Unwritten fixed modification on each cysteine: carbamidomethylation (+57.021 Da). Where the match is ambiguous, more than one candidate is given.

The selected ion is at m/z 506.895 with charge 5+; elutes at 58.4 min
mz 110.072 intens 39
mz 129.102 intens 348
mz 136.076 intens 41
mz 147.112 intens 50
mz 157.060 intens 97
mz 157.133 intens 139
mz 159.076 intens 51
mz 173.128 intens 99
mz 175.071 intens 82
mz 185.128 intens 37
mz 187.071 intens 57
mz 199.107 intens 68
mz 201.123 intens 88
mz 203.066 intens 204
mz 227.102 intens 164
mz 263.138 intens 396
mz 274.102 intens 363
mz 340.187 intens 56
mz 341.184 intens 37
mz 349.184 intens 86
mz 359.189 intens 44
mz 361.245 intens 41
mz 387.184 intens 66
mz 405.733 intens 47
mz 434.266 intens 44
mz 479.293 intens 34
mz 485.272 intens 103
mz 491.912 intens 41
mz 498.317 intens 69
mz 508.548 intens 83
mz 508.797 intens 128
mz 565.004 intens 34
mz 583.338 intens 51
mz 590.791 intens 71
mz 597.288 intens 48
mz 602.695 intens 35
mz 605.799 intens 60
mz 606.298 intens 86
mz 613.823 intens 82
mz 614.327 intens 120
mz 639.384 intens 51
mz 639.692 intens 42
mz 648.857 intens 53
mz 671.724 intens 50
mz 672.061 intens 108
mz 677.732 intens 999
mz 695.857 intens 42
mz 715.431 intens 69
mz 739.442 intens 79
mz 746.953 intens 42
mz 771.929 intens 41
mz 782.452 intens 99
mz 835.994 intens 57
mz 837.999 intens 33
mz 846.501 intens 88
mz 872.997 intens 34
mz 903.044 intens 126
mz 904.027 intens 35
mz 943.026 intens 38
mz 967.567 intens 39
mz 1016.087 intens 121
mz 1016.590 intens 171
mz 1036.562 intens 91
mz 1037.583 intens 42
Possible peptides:
  ISDAIPELKASIKKGEDFVKTLK (0.99)
Chemical formula: C115H196N28O35
Theoretical neutral mass: 2529.4418 Da
Protein's organism: Homo sapiens
Fragment ions: y(1)-H2O at 129.102; y(1) at 147.112; a(2) at 173.128; b(2) at 201.123; SDA internal at 274.102; IPE internal at 340.187; a(4) at 359.189; y(3) at 361.245; b(4) at 387.184; y(18)^3 at 677.732; y(19)^3 at 715.431; b(14)-NH3^2 at 739.442; y(13)^2 at 746.953; y(14)^2 at 782.452; y(15)-NH3^2 at 837.999; y(15)^2 at 846.501; y(16)^2 at 903.044; y(17)^2 at 967.567; y(18)^2 at 1016.087; y(18)^2 13C at 1016.590; y(9) at 1036.562

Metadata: Sample species: Homo sapiens. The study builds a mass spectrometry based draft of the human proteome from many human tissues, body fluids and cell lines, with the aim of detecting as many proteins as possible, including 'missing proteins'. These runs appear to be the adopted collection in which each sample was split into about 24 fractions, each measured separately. Fragmented by HCD.